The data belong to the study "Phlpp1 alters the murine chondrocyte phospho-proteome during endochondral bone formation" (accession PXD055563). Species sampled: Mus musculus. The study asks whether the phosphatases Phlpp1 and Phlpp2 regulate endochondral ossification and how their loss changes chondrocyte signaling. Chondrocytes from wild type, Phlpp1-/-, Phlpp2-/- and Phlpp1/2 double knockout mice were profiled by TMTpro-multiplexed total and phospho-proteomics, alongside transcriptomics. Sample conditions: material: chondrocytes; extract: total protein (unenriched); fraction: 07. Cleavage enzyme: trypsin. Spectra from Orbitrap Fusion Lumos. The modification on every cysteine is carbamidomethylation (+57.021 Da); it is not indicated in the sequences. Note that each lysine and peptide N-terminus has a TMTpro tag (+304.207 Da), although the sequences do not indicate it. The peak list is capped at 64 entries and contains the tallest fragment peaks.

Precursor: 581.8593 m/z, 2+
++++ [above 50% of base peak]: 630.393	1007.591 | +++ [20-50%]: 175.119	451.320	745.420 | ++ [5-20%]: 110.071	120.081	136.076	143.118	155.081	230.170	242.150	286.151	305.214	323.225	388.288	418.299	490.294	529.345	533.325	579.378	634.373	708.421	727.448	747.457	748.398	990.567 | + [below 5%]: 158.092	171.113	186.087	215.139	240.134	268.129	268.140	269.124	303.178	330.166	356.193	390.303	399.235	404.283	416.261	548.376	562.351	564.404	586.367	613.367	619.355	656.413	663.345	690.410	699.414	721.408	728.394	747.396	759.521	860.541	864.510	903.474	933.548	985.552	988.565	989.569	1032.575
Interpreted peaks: 175.119 y1, 303.178 y2, 416.261 y3, 529.345 y4, 630.393 y5, 745.420 y6, 418.299 b1, 533.325 b2, 634.373 b3, 747.457 b4, 860.541 b5, 158.092 y1-NH3, 286.151 y2-NH3, 399.235 y3-NH3, 613.367 y5-NH3, 728.394 y6-NH3, 390.303 a1, 330.166 internal N[+0.9840]TL, 305.214 whole tag
Sequence: LN[+0.9840]TLLQR
Chance of being right: 0.99
PTMs: deamidation on N2; Molecular formula: C45[13C]7H92N12[15N]2O15; Calculated monoisotopic mass: 1161.7042 Da; Error: -0.1 ppm; Intensity explained: 39%; Bonds covered: 6 of 6; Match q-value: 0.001; From protein: Heterogeneous nuclear ribonucleoprotein U (Hnrnpu, Q8VEK3); Organism: Mus musculus; Precursor neutral mass: 1161.704 Da; Residues whose order the peaks leave open: none